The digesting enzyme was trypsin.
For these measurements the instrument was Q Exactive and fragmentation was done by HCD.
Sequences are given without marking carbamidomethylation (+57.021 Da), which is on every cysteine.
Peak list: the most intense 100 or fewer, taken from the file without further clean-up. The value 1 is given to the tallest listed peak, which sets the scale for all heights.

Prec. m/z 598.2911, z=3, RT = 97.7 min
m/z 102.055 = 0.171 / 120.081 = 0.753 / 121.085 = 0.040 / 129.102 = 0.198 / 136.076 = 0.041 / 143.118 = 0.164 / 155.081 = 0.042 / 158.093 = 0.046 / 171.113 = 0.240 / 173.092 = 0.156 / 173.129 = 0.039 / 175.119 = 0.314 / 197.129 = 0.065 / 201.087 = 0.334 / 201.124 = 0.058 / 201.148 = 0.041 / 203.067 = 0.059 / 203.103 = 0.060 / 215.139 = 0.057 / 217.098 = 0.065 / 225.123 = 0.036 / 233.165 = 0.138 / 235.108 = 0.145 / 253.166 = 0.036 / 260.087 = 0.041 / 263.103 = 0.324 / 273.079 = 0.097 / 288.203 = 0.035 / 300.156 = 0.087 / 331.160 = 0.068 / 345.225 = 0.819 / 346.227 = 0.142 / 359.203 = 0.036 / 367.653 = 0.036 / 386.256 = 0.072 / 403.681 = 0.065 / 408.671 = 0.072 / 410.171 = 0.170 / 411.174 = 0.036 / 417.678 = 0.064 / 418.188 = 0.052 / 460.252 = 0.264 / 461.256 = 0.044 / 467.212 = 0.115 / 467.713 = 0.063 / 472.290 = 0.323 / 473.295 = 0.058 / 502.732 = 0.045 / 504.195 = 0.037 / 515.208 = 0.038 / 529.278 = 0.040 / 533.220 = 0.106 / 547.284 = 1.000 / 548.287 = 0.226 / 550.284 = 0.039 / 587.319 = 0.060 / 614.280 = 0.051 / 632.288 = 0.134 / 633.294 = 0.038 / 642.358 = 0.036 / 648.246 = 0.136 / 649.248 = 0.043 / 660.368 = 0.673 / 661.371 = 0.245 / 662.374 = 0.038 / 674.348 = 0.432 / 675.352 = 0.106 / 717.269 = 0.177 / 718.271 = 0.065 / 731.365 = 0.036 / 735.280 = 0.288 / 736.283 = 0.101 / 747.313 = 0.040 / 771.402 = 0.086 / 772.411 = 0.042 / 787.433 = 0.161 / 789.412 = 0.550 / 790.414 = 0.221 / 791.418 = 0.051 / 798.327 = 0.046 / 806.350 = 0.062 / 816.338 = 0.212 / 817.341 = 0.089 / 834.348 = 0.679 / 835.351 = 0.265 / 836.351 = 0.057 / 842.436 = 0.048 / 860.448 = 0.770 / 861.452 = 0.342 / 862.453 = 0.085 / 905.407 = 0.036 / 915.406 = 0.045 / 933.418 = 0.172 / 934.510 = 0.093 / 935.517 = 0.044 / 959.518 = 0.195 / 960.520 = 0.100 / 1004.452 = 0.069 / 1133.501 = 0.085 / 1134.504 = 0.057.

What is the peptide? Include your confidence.
SDKSDDSVVAELSDGIR (prob. 99%)

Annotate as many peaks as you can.
102.055 = E immonium | 143.118 = internal VA-CO | 158.093 = y1-NH3 | 171.113 = internal VA | 173.129 = internal LS-CO | 175.119 = y1 | 201.087 = b4-NH3++ | 201.124 = internal LS | 203.067 = b2 | 260.087 = internal SDG | 288.203 = y2 | 300.156 = internal VAE | 331.160 = b3 | 345.225 = y3 | 346.227 = y3 isotope | 408.671 = b8-H2O++ | 417.678 = b8++ | 460.252 = y4 | 461.256 = y4 isotope | 467.212 = b9++ | 467.713 = b9++ isotope | 502.732 = b10++ | 515.208 = b5-H2O | 529.278 = y5-H2O | 533.220 = b5 | 547.284 = y5 | 548.287 = y5 isotope | 642.358 = y6-H2O | 648.246 = b6 | 649.248 = b6 isotope | 660.368 = y6 | 661.371 = y6 isotope | 662.374 = y6 2nd isotope | 717.269 = b7-H2O | 718.271 = b7-H2O isotope | 735.280 = b7 | 736.283 = b7 isotope | 771.402 = y7-H2O | 772.411 = y7-H2O isotope | 789.412 = y7 | 790.414 = y7 isotope | 791.418 = y7 2nd isotope | 806.350 = a8 | 816.338 = b8-H2O | 817.341 = b8-H2O isotope | 834.348 = b8 | 835.351 = b8 isotope | 836.351 = b8 2nd isotope | 842.436 = y8-H2O | 860.448 = y8 | 861.452 = y8 isotope | 862.453 = y8 2nd isotope | 915.406 = b9-H2O | 933.418 = b9 | 959.518 = y9 | 960.520 = y9 isotope | 1004.452 = b10 | 1133.501 = b11 | 1134.504 = b11 isotope

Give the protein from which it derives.
Protein arginine N-methyltransferase domain-containing protein (Mp_5g14740, A0AAF6BIF2), residues 182 to 198 (shared; other genes: 1).